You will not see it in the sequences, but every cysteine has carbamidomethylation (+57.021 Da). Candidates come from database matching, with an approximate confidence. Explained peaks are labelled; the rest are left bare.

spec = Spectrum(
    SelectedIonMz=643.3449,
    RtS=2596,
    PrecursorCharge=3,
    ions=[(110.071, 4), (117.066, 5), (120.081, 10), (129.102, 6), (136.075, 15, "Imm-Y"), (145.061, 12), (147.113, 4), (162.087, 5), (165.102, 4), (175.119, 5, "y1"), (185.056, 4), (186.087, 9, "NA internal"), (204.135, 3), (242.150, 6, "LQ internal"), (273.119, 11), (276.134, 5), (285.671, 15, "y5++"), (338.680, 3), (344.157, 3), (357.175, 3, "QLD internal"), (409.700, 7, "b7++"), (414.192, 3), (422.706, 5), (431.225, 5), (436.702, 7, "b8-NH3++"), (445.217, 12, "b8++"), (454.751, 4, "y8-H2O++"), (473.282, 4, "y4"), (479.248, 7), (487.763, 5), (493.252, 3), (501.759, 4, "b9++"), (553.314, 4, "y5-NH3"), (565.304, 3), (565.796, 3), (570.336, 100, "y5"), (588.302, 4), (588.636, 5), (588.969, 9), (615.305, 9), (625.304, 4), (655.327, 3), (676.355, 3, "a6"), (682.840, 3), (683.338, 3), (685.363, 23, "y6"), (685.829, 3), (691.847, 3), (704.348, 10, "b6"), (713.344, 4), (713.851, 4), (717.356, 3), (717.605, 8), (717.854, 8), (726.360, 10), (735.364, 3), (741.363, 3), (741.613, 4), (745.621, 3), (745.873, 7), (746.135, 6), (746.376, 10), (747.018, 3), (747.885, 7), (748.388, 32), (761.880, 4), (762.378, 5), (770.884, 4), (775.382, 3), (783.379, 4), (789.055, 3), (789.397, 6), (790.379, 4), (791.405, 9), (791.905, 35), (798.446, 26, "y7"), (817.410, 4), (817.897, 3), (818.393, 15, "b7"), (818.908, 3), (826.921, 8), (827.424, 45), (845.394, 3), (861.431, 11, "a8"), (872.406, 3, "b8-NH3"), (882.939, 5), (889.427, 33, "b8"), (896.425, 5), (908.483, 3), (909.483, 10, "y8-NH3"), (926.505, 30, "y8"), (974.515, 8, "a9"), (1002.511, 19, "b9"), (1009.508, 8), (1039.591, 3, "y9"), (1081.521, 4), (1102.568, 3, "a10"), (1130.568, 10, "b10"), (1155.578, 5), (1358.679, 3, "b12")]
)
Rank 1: YNRNGVNALQLDPALNR (confidence 90%)
Mods: none
Elemental formula: C82H134N28O26
Calculated mass: 1927.0024 Da
Mass error: +5.4 ppm
Cleavages seen: 9 of 16

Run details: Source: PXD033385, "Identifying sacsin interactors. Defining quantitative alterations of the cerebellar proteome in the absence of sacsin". Species in the dataset: Homo sapiens and Mus musculus. Mouse cerebellum lysed in 8 M urea, in-solution trypsin digestion, label-free nLC-ESI-MS/MS on Orbitrap Exploris 480; sacsin immunoprecipitation eluates from differentiated SH-SY5Y cells analysed on Q Exactive HF. The sample: strain: C57BL/6; material: cerebellum; genotype: wild type; extract: whole tissue lysate (8 M urea); method: Orbitrap Exploris 480. The digesting enzyme was trypsin. Peptide fragmentation: HCD.